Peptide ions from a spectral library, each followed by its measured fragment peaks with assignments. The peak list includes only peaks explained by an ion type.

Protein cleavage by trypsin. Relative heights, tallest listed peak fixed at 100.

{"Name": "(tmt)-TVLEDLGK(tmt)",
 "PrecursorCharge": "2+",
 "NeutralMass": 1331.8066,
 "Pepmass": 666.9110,
 "mz": [230.170, 303.223, 331.216, 376.273, 402.293, 412.276, 415.178, 430.286, 433.294, 515.374, 543.369, 546.380, 643.397, 644.414, 657.903, 661.404, 672.413, 787.436, 790.448, 872.526, 900.523, 903.533, 957.534, 1002.600],
 "RelativeIntensity": [100, 3, 18, 5, 3, 2, 2, 22, 6, 4, 15, 25, 4, 2, 9, 9, 8, 26, 16, 2, 12, 21, 4, 11],
 "ion": ["intact tag", "a(1)", "b(1)", "y(1)", "a(2)", "b(2)-H2O", "internal EDLG", "b(2)", "y(2)", "a(3)", "b(3)", "y(3)", "y(4)-H2O", "a(4)", "prec-H2O 2+", "y(4)", "b(4)", "b(5)", "y(5)", "a(6)", "b(6)", "y(6)", "b(7)", "y(7)"]}
Confidence: 99%

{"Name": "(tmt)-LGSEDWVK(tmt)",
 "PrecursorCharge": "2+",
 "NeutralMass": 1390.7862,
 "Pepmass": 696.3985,
 "mz": [159.092, 230.169, 343.252, 376.273, 400.272, 475.348, 487.310, 616.346, 661.419, 687.386, 731.374, 758.440, 776.452, 917.453, 1016.527, 1049.537],
 "RelativeIntensity": [15, 49, 12, 26, 17, 12, 9, 28, 55, 9, 100, 8, 23, 15, 44, 50],
 "ion": ["imm W", "intact tag", "b(1)", "y(1)", "b(2)", "y(2)", "b(3)", "b(4)", "y(3)", "prec-H2O 2+", "b(5)", "y(4)-H2O", "y(4)", "b(6)", "b(7)", "y(7)"]}
Confidence: 99%

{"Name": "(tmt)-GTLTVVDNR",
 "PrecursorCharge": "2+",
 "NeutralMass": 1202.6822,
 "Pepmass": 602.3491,
 "mz": [112.087, 158.091, 173.128, 175.118, 187.145, 201.123, 215.101, 215.138, 230.076, 230.169, 259.196, 271.151, 272.135, 287.192, 289.162, 360.244, 387.162, 388.239, 404.186, 473.328, 501.321, 503.257, 584.360, 593.341, 593.839, 673.443, 683.426, 701.438, 703.373, 800.508, 816.455, 915.532, 1029.577],
 "RelativeIntensity": [4, 13, 6, 59, 5, 6, 4, 2, 3, 40, 6, 3, 28, 6, 100, 4, 4, 5, 3, 4, 8, 3, 7, 5, 11, 6, 4, 20, 6, 10, 4, 43, 2],
 "ion": ["imm R-NH3", "y(1)-NH3", "internal TV-CO", "y(1)", "internal TL-CO", "internal TV", "internal VD", "internal TL", "internal DN", "intact tag", "a(1)", "y(2)-H2O", "y(2)-NH3", "b(1)", "y(2)", "a(2)", "y(3)-NH3", "b(2)", "y(3)", "a(3)", "b(3)", "y(4)", "b(4)-H2O", "prec-H2O 2+", "prec-NH3 2+", "a(5)", "b(5)-H2O", "b(5)", "y(6)", "b(6)", "y(7)", "b(7)", "b(8)"]}
Confidence: 99%

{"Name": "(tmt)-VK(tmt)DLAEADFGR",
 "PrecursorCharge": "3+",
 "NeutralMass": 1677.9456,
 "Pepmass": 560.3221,
 "mz": [120.078, 157.108, 158.091, 175.119, 230.170, 379.207, 554.316, 557.851, 565.271, 650.877, 765.350, 993.460],
 "RelativeIntensity": [29, 10, 51, 100, 46, 25, 16, 18, 13, 58, 19, 12],
 "ion": ["imm F", "y(1)-H2O", "y(1)-NH3", "y(1)", "intact tag", "y(3)", "prec-H2O 3+", "b(6) 2+", "y(5)", "b(8) 2+", "y(7)", "y(9)"]}
Confidence: 95%

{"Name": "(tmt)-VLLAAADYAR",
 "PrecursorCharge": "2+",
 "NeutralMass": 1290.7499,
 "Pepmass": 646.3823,
 "mz": [136.075, 143.079, 158.092, 175.118, 187.070, 214.118, 229.129, 230.168, 301.241, 329.236, 392.189, 409.218, 442.322, 507.216, 524.242, 555.405, 595.285, 626.444, 666.324, 697.482, 737.357, 850.437, 883.545, 963.523],
 "RelativeIntensity": [100, 12, 23, 87, 6, 9, 21, 53, 14, 17, 17, 84, 18, 10, 5, 40, 9, 26, 8, 40, 32, 40, 70, 49],
 "ion": ["imm Y", "internal AA", "y(1)-NH3", "y(1)", "internal AD", "internal AAA", "y(2)-NH3", "intact tag", "a(1)", "b(1)", "y(3)-NH3", "y(3)", "b(2)", "y(4)-NH3", "y(4)", "b(3)", "y(5)", "b(4)", "y(6)", "b(5)", "y(7)", "y(8)", "b(7)", "y(9)"]}
Confidence: 99%